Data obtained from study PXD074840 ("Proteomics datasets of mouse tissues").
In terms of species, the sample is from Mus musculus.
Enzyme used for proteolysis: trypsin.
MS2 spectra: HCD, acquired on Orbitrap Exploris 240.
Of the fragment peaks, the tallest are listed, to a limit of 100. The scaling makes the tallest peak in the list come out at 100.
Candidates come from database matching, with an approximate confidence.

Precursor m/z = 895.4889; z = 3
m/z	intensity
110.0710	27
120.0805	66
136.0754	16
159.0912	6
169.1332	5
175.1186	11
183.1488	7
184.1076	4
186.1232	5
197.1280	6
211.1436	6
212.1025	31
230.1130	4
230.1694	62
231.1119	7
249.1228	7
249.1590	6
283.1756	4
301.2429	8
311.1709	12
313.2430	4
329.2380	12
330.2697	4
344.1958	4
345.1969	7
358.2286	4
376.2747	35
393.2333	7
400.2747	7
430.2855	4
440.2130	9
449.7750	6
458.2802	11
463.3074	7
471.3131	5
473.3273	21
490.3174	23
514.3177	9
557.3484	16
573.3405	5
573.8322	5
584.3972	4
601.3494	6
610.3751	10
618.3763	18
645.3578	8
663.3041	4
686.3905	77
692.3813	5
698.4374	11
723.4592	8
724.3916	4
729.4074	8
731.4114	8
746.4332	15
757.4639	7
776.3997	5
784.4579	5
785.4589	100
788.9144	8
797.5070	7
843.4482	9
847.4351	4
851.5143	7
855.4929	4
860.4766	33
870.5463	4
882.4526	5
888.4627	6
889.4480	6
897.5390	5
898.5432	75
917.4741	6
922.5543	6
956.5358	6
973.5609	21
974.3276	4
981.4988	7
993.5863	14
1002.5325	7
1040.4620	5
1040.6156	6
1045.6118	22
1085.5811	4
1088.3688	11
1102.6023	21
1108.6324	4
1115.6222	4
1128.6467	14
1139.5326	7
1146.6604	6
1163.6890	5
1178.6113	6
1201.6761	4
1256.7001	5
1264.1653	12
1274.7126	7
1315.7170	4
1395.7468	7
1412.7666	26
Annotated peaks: immonium F = 120.0805 | intact tag = 230.1694 | y_1 = 376.2747 | b_1 = 329.2380 | y_3 = 610.3751 | b_3 = 514.3177 | y_4 = 723.4592 | a_1 = 301.2429 | b_4 = 645.3578 | b_11++ = 788.9144 | b_2 = 400.2747 | y_5 = 851.5143 | y_2 = 463.3074 | b_14++ = 981.4988 | y_17++ = 1178.6113 | y_6 = 922.5543 | b_13++ = 917.4741 | immonium W = 159.0912 | b_5 = 776.3997 | y_7 = 1108.6324 | b_10++ = 724.3916 | b_6 = 847.4351
Suggested sequence: (tmt)-VANMMAEGGK(tmt)EWAQIFSK(tmt)
Posterior probability: 0.99
Modifications: a TMT 6/10/11-plex tag on the N-terminus, a TMT 6/10/11-plex tag on K10 and a TMT 6/10/11-plex tag on K18 | Formula: C112[13C]12H197N26[15N]3O32S2 | Calculated monoisotopic mass: 2683.4434 Da | Explained intensity: 24% | Bonds covered: 14 of 17 | Stretches of unproven order: E7-K10
Likely interfering peptide: (tmt)-DIVEVLFTQPNVELNQQNK(tmt), 3+, precursor 896.17. Ions: b_2 = 458.2802 | y_2 = 490.3174 | b_3 = 557.3484 | y_3 = 618.3763 | b_4 = 686.3905 | y_4 = 746.4332 | b_5 = 785.4589 | y_5 = 860.4766 | b_6 = 898.5432 | y_6 = 973.5609 | b_7 = 1045.6118 | y_7 = 1102.6023 | b_8 = 1146.6604 | y_8 = 1201.6761 | b_9 = 1274.7126 | y_9 = 1315.7170 | y_10 = 1412.7666